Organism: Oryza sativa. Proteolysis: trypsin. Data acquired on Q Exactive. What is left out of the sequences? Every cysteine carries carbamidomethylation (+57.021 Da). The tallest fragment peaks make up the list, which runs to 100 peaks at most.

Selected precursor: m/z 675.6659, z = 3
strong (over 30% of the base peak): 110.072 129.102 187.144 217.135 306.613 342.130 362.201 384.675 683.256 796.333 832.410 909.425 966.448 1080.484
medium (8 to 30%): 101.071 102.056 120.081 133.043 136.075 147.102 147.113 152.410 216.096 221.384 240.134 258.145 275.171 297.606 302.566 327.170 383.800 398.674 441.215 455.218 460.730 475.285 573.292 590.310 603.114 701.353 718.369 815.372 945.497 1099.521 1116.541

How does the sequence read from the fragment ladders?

The precursor sits at m/z 675.6659 with charge 3+, so the neutral mass is 2023.976 Da.

The y series is read from the C-terminus and starts from water plus a proton (19.018):
y1 147.113: +128.095 = K
y2 275.171: +128.058 = Q
y3 362.201: +87.030 = S
y4 475.285: +113.084 = L/I
y5 590.310: +115.025 = D
y6 718.369: +128.059 = Q
y7 832.410: +114.041 = N
y8 945.497: +113.087 = L/I
Going from the last y ion to the whole peptide (MH+): 1079.49 = unidentified residues

b ions, from the N-terminus, starting at a proton (1.007):
b? 683.256: +682.249 = unidentified residues
b? 796.333: +113.077 = L/I
b? 909.425: +113.092 = L/I
b? 966.448: +57.023 = G
b? 1080.484: +114.036 = N

Putting the steps together: [682.249]LLGNLNQDLSQK. This is not a full sequence. Each L may be isoleucine.

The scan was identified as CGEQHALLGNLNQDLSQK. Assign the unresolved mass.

Gap 682.249 -> C[Carbamidomethyl]GEQHA (682.249)
Whole peptide: calculated 2023.975 Da, measured 2023.976.

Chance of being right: 0.99
Interpreted peaks: {"Q immonium": 101.071, "E immonium": 102.056, "H immonium": 110.072, "y1-H2O": 129.102, "a1": 133.043, "y1": 147.113, "internal-SQ": 216.096, "y2-NH3": 258.145, "y2": 275.171, "b5-H2O(2+)": 297.606, "b5(2+)": 306.613, "b6(2+)": 342.130, "y3": 362.201, "b7(2+)": 398.674, "b8(2+)": 455.218, "y4": 475.285, "y5-NH3": 573.292, "y5": 590.310, "b6": 683.256, "y6-NH3": 701.353, "y6": 718.369, "b7": 796.333, "y7": 832.410, "b8": 909.425, "y8": 945.497, "b9": 966.448, "b10": 1080.484, "y10-NH3": 1099.521}